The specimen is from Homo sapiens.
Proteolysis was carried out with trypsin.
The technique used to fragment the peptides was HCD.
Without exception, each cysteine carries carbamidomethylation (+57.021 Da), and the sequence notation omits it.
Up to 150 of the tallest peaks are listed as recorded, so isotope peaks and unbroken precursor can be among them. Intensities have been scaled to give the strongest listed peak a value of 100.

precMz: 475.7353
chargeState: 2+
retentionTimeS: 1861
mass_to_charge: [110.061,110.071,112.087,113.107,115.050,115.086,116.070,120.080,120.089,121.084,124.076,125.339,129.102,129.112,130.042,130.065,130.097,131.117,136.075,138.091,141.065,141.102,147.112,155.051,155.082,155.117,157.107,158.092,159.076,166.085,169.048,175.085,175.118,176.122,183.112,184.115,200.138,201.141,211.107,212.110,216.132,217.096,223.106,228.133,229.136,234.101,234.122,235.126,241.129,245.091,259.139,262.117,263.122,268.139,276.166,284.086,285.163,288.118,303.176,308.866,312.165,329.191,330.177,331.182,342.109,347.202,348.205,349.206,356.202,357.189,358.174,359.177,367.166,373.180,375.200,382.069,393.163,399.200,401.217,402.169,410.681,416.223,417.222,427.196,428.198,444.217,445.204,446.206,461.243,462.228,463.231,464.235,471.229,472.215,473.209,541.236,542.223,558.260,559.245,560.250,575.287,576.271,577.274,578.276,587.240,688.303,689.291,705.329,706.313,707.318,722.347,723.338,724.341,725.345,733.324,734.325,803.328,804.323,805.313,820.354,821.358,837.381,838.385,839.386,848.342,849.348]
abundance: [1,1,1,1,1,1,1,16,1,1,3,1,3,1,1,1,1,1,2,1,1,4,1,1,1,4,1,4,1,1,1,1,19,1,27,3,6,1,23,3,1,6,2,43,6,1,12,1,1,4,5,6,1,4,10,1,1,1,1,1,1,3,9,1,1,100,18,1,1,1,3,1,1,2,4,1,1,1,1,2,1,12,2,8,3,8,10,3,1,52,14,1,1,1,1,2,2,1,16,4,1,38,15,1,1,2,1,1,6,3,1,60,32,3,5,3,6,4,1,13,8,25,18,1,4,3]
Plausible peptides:
* INFNN[+0.9840]ATR [99%]
Modified residues: deamidation on N5; Precursor mass error: -6.0 ppm; Bond coverage: 7 of 7; Residues the ladder does not order: none
Marked peaks:
mz,ion
112.09,imm(R-NH3)
120.08,imm(F)
121.08,imm(F) M+1
129.11,imm(R)
157.11,y1-H2O
158.09,y1-NH3
175.12,y1
176.12,y1 M+1
200.14,a2
201.14,a2 M+1
211.11,b2-NH3
212.11,b2-NH3 M+1
223.11,y4-NH3++
228.13,b2
229.14,b2 M+1
234.12,NF-CO internal
235.13,NF-CO internal M+1
259.14,y2-NH3
262.12,NF internal
263.12,NF internal M+1
276.17,y2
288.12,N[+0.9840]AT internal
329.19,y3-H2O
330.18,y3-NH3
331.18,y3-NH3 M+1
347.20,y3
348.21,y3 M+1
349.21,y3 M+2
357.19,b3-H2O
358.17,b3-NH3
359.18,b3-NH3 M+1
375.20,b3
410.68,y7-NH3++
444.22,y4-H2O
445.20,y4-NH3
446.21,y4-NH3 M+1
462.23,y4
463.23,y4 M+1
464.24,y4 M+2
471.23,b4-H2O
472.22,b4-NH3
558.26,y5-H2O
559.25,y5-NH3
560.25,y5-NH3 M+1
576.27,y5
577.27,y5 M+1
578.28,y5 M+2
587.24,b5-NH3
705.33,y6-H2O
706.31,y6-NH3
707.32,y6-NH3 M+1
723.34,y6
724.34,y6 M+1
725.35,y6 M+2
820.35,y7-NH3
821.36,y7-NH3 M+1
837.38,y7
838.39,y7 M+1
839.39,y7 M+2